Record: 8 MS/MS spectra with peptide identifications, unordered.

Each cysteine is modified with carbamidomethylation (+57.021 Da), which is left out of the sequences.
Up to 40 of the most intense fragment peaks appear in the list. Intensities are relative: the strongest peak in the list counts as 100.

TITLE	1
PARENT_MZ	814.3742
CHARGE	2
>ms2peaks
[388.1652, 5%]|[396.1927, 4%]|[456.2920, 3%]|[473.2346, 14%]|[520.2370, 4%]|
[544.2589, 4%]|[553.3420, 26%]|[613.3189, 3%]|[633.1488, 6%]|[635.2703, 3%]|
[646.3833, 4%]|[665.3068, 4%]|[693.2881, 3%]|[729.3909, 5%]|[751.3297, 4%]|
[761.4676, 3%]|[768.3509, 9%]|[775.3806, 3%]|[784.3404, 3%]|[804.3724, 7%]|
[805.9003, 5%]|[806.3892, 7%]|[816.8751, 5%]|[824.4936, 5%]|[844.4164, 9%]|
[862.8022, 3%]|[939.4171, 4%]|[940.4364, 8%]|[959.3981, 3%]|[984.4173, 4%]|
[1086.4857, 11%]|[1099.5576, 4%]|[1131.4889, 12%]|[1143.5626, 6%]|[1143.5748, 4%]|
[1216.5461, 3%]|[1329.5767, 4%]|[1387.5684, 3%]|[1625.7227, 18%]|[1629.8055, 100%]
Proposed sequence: ANLNEFGNTFDGNSK
Conf.: 90%
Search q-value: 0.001; Residues the ladder does not order: A1-L3, N4-E5, G7-N8, T9-F10, D11-K15
Peaks accounted for: [(520.24, "y5"), (751.33, "y7-NH3"), (768.35, "y7"), (939.42, "y9"), (1086.49, "y10"), (1329.58, "y12")]

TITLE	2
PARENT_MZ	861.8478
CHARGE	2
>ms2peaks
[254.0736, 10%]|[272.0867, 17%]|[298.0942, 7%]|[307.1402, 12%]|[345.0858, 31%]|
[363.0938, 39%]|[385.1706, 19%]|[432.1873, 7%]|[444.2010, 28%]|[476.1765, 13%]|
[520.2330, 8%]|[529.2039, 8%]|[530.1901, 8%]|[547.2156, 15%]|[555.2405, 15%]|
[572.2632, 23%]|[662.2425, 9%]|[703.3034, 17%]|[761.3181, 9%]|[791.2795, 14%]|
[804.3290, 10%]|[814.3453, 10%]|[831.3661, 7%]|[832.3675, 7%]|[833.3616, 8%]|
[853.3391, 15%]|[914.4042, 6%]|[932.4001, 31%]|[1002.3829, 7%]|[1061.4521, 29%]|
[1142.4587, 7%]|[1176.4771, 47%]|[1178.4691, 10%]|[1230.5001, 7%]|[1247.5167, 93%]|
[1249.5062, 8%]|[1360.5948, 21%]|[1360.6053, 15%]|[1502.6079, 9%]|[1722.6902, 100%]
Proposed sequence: DSCLADETQMQHCK
Conf.: 99%
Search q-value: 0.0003; Residues the ladder does not order: S2-C3, C13-K14
Peaks accounted for: [(298.09, "HC internal"), (307.14, "y2"), (345.09, "b3-H2O"), (363.09, "b3"), (432.19, "SCLA internal"), (444.20, "y3"), (476.18, "b4"), (529.20, "b5-H2O"), (547.22, "b5"), (555.24, "y4-NH3"), (572.26, "y4"), (662.24, "b6"), (703.30, "y5"), (791.28, "b7"), (804.33, "y13^2+"), (814.35, "y6-NH3"), (831.37, "y6"), (832.37, "y6 isotope"), (853.34, "precursor-NH3^2+"), (914.40, "y7-H2O"), (932.40, "y7"), (1002.38, "b9-H2O"), (1061.45, "y8"), (1176.48, "y9"), (1230.50, "y10-NH3"), (1247.52, "y10"), (1360.59, "y11"), (1502.61, "y12-H2O"), (1722.69, "precursor")]

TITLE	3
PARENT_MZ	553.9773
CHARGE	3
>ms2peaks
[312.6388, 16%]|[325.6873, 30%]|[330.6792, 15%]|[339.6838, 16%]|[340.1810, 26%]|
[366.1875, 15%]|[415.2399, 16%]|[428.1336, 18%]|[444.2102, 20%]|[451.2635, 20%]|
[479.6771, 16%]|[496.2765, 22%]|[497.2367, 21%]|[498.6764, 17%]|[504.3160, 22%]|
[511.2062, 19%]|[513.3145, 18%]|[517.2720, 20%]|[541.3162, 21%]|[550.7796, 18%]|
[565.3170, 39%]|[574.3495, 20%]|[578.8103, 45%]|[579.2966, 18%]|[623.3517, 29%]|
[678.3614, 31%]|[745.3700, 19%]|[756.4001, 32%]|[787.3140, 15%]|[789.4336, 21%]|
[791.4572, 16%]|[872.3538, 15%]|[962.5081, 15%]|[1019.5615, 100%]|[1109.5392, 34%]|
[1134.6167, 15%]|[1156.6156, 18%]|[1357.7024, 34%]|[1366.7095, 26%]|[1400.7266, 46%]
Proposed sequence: RPSVTHLLDHPFIK
Conf.: 90%
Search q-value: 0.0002; Residues the ladder does not order: R1-T5, P11-F12, I13-K14
Peaks accounted for: [(330.68, "b6-H2O^2+"), (339.68, "b6^2+"), (451.26, "VTHL internal"), (504.32, "y4"), (513.31, "a5"), (541.32, "b5"), (578.81, "b10^2+"), (678.36, "b6"), (756.40, "y6"), (791.46, "b7"), (1019.56, "b9"), (1156.62, "b10"), (1400.73, "b12")]

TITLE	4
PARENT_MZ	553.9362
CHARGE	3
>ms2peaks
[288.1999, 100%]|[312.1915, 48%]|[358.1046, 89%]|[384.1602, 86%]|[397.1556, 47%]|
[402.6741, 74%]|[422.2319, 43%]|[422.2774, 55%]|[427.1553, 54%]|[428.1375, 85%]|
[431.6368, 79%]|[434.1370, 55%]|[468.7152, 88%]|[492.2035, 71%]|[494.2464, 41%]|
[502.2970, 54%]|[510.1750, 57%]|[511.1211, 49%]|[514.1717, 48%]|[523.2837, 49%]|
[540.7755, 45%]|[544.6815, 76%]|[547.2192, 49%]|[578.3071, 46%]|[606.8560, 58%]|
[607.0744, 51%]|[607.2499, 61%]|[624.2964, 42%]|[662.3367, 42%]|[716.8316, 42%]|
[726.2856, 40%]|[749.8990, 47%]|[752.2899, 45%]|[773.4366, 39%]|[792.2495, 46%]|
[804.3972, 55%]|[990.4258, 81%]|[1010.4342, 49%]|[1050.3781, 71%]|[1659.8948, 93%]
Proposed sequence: KVPCGKTYCYDLR
Conf.: 90%
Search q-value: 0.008; Residues the ladder does not order: K1-V2, P3-K6, T7-D11, L12-R13
Peaks accounted for: [(288.20, "y2"), (716.83, "y11^2+"), (990.43, "y7")]

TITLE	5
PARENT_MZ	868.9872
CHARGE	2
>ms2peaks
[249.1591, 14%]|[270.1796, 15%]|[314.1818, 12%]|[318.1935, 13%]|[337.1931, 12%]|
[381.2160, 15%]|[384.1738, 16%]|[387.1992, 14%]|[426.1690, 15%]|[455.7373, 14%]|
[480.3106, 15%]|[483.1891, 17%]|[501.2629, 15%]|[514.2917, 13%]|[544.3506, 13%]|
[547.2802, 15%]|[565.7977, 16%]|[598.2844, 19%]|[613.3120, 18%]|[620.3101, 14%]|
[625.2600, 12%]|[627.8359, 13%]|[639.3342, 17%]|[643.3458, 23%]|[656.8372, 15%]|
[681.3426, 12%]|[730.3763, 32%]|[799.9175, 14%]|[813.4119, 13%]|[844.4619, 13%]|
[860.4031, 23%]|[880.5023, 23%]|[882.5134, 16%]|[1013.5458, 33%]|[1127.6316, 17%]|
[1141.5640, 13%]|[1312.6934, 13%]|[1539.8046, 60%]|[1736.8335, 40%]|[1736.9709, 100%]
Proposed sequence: GKQSLETICLLLAYK
Conf.: 90%
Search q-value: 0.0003; Residues the ladder does not order: G1-Q3, S4-L5, T7-I8, C9-L10, A13-K15
Peaks accounted for: [(314.18, "b3"), (381.22, "y3"), (514.29, "b5"), (565.80, "b10^2+"), (643.35, "b6"), (880.50, "y7"), (1736.97, "precursor")]

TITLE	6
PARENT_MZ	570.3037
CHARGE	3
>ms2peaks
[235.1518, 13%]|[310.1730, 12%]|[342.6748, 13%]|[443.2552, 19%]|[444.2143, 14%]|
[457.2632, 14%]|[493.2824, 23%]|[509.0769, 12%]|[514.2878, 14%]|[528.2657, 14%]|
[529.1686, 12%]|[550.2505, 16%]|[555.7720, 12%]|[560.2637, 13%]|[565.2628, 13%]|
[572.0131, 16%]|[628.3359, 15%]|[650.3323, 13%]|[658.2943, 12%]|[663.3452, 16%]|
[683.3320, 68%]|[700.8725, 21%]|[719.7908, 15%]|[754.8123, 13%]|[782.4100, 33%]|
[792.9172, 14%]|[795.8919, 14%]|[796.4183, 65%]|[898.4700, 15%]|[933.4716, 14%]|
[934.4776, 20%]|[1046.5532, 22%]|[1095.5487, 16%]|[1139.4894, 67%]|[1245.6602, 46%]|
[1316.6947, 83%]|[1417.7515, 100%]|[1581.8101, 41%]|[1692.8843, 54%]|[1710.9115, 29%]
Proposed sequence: KYTAAQLHLHWGQR
Conf.: 99%
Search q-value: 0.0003; Residues the ladder does not order: K1-Y2, A5-Q6, H10-R14
Peaks accounted for: [(528.27, "y4-H2O"), (650.33, "y11-NH3^2+"), (663.35, "b6"), (683.33, "y5"), (700.87, "y12-NH3^2+"), (782.41, "y13-NH3^2+"), (796.42, "y6"), (933.47, "y7"), (1046.55, "y8"), (1245.66, "y10"), (1316.69, "y11"), (1417.75, "y12")]

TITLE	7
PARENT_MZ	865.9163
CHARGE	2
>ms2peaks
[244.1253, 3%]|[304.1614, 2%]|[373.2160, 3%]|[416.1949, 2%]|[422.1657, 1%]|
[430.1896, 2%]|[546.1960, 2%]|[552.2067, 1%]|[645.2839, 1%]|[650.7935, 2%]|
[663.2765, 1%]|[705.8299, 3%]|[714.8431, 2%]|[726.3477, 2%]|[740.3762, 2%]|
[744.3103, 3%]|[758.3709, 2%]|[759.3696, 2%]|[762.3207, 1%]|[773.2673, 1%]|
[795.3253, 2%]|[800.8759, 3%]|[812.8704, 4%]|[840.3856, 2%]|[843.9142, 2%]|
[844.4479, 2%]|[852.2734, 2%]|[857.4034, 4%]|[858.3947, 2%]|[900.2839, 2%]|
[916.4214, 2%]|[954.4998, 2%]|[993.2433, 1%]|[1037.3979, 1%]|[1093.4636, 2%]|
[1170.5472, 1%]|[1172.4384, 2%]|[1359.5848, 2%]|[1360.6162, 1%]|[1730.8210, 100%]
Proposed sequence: NTAQETNQKDEVPTR
Conf.: 90%
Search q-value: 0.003; Residues the ladder does not order: N1-T2, A3-T6, N7-Q8, K9-V12, P13-R15
Peaks accounted for: [(373.22, "y3"), (645.28, "b6"), (758.37, "y13^2+"), (844.45, "y7"), (857.40, "precursor-NH3^2+"), (954.50, "y8-H2O"), (1730.82, "precursor")]

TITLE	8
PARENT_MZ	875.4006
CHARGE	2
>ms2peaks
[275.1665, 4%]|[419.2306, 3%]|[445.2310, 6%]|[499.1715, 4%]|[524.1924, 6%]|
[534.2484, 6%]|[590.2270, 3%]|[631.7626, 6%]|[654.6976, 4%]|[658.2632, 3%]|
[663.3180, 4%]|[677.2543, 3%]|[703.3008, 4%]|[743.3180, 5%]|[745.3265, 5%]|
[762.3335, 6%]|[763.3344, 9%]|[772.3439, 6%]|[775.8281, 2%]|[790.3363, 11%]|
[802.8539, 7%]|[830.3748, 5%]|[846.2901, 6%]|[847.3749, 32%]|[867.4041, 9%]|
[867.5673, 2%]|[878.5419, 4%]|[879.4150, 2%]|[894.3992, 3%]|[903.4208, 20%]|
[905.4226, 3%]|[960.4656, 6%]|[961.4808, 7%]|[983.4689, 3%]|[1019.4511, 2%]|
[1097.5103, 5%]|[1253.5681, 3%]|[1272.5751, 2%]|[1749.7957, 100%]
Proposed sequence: LSDYSSHLPSEDGSQK
Conf.: 90%
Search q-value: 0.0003; Residues the ladder does not order: L1-S6, P9-E11, G13-S14, Q15-K16
Peaks accounted for: [(275.17, "y2"), (419.23, "y4"), (534.25, "y5"), (790.34, "b7"), (847.37, "y8"), (903.42, "b8"), (960.47, "y9"), (1097.51, "y10"), (1253.57, "y12-H2O"), (1749.80, "precursor")]

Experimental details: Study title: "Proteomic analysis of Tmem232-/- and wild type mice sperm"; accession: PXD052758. Organism of origin: Mus musculus. The proteins underwent trypsin digestion. MS used: timsTOF Pro. Multiply charged fragments may be listed at their singly charged m/z, since the data were charge-deconvoluted.